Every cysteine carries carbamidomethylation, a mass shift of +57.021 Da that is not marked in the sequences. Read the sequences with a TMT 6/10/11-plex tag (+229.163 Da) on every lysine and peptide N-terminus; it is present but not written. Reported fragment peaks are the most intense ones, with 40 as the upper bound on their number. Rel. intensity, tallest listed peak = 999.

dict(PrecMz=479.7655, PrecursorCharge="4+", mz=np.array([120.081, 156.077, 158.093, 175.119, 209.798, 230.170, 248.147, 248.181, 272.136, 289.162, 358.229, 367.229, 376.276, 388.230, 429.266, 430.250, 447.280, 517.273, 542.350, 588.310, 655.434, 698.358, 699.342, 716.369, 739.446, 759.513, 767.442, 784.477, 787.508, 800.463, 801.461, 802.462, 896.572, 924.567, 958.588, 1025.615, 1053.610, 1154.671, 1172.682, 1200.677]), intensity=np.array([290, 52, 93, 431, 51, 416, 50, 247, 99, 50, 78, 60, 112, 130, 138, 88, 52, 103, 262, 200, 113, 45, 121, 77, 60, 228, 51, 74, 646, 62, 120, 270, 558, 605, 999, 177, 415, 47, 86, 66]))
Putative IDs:
#1 AEKHEFQAEVNR | 0.99
PTMs: only the fixed ones | Elemental formula: C78[13C]8H136N22[15N]2O25 | Mass error: +0.6 ppm | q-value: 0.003 | Neutral mass: 1915.033 Da | Residues the ladder does not order: A1-E2
Peaks accounted for: 120.081 -> immonium F, 158.093 -> y1-NH3, 175.119 -> y1, 230.170 -> tag ion, 272.136 -> y2-NH3, 289.162 -> y2, 388.230 -> y3, 430.250 -> b2, 517.273 -> y4, 588.310 -> y5, 698.358 -> y6-H2O, 699.342 -> y6-NH3, 716.369 -> y6, 759.513 -> a3, 787.508 -> b3, 896.572 -> a4, 924.567 -> b4, 1025.615 -> a5, 1053.610 -> b5, 1172.682 -> a6, 1200.677 -> b6

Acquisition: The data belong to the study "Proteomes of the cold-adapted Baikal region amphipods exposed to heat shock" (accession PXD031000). The sample: organism: Eulimnogammarus verrucosus; material: whole body; mixed conditions: heat shock (24.6 °C, 24 h), control 6 °C before and after exposition, pooled reference. Enzymatic digestion was performed using trypsin. Instrument = Q Exactive. Peaks come from MaxQuant's processed lists, in which most multiply charged fragments are given as 1+.